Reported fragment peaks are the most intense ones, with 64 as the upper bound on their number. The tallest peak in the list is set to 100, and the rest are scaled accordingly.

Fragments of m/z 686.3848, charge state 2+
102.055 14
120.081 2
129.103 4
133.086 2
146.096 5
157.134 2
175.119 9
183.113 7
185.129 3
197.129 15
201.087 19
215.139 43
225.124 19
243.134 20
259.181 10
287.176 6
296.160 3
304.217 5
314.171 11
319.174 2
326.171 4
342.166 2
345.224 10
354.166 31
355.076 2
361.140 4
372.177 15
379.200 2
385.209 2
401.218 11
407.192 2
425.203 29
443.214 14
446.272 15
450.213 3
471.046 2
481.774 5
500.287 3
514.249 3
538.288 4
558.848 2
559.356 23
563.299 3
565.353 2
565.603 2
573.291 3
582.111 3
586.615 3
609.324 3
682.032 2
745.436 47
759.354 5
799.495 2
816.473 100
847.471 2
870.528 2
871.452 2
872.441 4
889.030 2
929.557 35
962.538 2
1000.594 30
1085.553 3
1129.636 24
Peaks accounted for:
y_7	816.473
y_6	745.436
a_2	215.139
y_8	929.557
b_3-H2O	354.166
y_9	1000.594
b_4-H2O	425.203
y_10	1129.636
y_5	559.356
b_2	243.134
int EA	201.087
b_2-H2O	225.124
y_4	446.272
b_3	372.177
a_1	102.055
b_4	443.214
int WLT	401.218
int LEA	314.171
y_3	345.224
y_1	175.119
b_5-H2O	538.288
int AI	185.129
b_6-H2O	609.324
int LEA-H2O	296.160
int EAIA	385.209
int AI-CO	157.134
Putative IDs:
  ELEAIAWLTGLR | secure, 99%
Modified residues: none; Molecular formula: C63H102N16O18; Theoretical neutral mass: 1370.7558 Da; Precursor mass error: -0.5 ppm; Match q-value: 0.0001; From protein: Phosphoadenosine 5'-phosphosulfate reductase (cysH, P72794); Protein's organism: Synechocystis sp.; Measured neutral mass: 1370.755 Da; Order taken from the database: E1-L2, G10-L11

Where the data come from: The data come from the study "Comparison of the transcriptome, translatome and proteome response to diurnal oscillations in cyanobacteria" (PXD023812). Sample organism: Synechocystis sp. PCC 6803 substr. GT-I. Recorded for this sample: strain: PCC 6803 substrain GT-I; material: cells; medium: BG-11; setting: turbidostat photobioreactor, artificial day-night light regime, 7% CO2. Digestion: trypsin. The peptide ions were fragmented by HCD; the mass spectrometer was Q Exactive HF.